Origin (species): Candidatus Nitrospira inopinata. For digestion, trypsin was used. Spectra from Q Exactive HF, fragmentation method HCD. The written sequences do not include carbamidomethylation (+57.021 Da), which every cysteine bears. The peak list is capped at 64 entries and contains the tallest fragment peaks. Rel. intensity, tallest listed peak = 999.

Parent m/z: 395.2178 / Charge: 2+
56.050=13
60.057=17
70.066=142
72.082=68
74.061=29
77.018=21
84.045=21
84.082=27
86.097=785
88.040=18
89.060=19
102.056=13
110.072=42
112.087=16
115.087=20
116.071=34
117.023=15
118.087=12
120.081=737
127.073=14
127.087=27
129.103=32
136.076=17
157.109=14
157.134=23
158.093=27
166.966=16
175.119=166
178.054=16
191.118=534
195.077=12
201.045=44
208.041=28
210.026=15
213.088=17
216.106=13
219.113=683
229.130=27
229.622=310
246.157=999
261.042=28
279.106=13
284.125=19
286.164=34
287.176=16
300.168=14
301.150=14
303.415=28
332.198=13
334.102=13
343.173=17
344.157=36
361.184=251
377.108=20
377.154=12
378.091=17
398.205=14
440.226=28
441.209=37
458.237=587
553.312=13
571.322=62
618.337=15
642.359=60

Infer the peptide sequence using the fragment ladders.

Taking the precursor at m/z 395.2178 with its charge of 2+, we get a neutral mass of 788.421 Da.

Beginning at water plus a proton (19.018), read the y ions from the C-terminus:
y1 175.119: +156.101 = R
y2 246.157: +71.038 = A
y3 361.184: +115.027 = a gap consistent with D
y4 458.237: +97.053 = P
y5 571.322: +113.085 = L/I
y6 642.359: +71.037 = A
Taking the last y ion from MH+ leaves 147.07 = F

b series, N-terminal end first, starting from the mass of a proton (1.007):
b2 219.113: +218.106 = maybe A + F; order not shown
b3 332.198: +113.085 = L/I

From these steps alone: FALP<115.027>AR. Mass does not tell L from I, so L stands for either.

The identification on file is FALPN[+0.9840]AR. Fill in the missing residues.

N[+0.9840] accounts for the 115.027 gap (calc. 115.027).
Calculated mass 788.418 Da; observed 788.421 Da.

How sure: 99%
Fragment assignments: {"y2": 246.157, "imm. L/I": 86.097, "imm. F": 120.081, "b2": 219.113, "y4": 458.237, "a2": 191.118, "y4²⁺": 229.622, "y3": 361.184, "y1": 175.119, "imm. P": 70.066, "y5": 571.322, "y6": 642.359, "y4-NH3": 441.209, "y3-NH3": 344.157, "y5²⁺": 286.164, "y4-H2O": 440.226, "y1-NH3": 158.093, "y2-NH3": 229.130, "PN[+0.9840]A internal": 284.125, "PN[+0.9840] internal": 213.088, "y3-H2O": 343.173, "imm. R-NH3": 112.087, "y1-H2O": 157.109, "b3": 332.198}